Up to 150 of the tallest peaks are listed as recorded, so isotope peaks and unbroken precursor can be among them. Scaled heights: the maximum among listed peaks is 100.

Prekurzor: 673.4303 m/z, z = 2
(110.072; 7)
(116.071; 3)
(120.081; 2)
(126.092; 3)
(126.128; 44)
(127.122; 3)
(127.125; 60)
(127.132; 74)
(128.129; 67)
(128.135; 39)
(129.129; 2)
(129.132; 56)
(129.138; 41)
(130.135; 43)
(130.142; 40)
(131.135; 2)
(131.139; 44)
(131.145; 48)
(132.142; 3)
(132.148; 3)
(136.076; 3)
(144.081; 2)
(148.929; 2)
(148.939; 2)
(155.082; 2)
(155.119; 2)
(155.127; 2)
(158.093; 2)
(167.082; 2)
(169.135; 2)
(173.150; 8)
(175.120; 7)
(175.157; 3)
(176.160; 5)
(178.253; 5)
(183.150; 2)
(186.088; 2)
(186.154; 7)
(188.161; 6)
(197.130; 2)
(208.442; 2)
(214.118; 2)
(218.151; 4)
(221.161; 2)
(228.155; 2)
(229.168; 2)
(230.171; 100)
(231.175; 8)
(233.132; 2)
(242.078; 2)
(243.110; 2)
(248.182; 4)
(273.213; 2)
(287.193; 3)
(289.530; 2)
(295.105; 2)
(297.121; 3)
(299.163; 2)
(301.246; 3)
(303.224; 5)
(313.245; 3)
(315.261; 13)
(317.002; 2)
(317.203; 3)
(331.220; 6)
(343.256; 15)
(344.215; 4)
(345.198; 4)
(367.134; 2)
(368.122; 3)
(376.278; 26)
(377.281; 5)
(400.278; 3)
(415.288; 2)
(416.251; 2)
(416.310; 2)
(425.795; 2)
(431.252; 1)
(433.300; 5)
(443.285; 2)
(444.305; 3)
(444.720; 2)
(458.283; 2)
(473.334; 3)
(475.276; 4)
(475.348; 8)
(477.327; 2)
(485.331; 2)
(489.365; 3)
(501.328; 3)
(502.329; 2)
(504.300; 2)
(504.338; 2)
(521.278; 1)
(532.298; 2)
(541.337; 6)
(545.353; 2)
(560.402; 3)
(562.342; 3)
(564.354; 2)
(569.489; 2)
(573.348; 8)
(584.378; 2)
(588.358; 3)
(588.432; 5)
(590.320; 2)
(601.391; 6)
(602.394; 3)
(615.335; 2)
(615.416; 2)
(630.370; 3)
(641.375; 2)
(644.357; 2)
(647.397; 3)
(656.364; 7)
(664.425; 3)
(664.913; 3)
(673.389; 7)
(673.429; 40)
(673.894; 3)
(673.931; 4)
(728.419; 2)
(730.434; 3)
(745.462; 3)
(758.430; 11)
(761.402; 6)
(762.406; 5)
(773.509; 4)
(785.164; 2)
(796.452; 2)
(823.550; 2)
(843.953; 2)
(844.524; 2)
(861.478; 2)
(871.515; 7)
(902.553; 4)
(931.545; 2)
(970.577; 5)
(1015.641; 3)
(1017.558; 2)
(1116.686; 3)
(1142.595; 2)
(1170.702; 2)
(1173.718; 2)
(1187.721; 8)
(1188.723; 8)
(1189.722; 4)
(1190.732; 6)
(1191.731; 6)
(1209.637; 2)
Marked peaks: y1 = 376.278; y2 = 475.348; y3 = 588.432; y5 = 773.509; y6 = 902.553; y7 = 1015.641; b1 = 331.220; b2 = 444.305; b3 = 573.348; b4 = 630.370; b5 = 758.430; b6 = 871.515; b7 = 970.577; a1 = 303.224; a2 = 416.310; a3 = 545.353; a5 = 730.434; prec-H2O²⁺ = 664.425; prec-NH3²⁺ = 664.913; prec²⁺ = 673.429; tag ion = 230.171; tag reporter = 126.128; tag reporter = 127.122; tag reporter = 127.125; tag reporter = 127.132; tag reporter = 128.129; tag reporter = 128.135; tag reporter = 129.129; tag reporter = 129.132; tag reporter = 129.138; tag reporter = 130.135; tag reporter = 130.142; tag reporter = 131.135; tag reporter = 131.139; tag reporter = 131.145; tag reporter M+1 = 132.142; tag reporter M+1 = 132.148; tag ion M+1 = 231.175; y1 M+1 = 377.281; prec²⁺ M+1 = 673.931
Call: (+229.16)-TLEGQIVK(+229.16), probability 0.99
PTMs: a TMT 6/10/11-plex tag on the N-terminus and a TMT 6/10/11-plex tag on K8; Share of listed intensity explained: 70%; Cleavages seen: 7 of 7; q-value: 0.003; Organism: Desulfitobacterium hafniense

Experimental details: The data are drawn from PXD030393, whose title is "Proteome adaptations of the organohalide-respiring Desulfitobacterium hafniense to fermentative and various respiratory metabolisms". Species sampled: Desulfitobacterium hafniense DCB-2. Recorded for this sample: strain: DCB-2; material: cells; extract: OFF-Gel peptide fraction; fraction: 07. The proteins were cleaved with trypsin. Fragmentation by HCD; spectra measured on Orbitrap Fusion Lumos.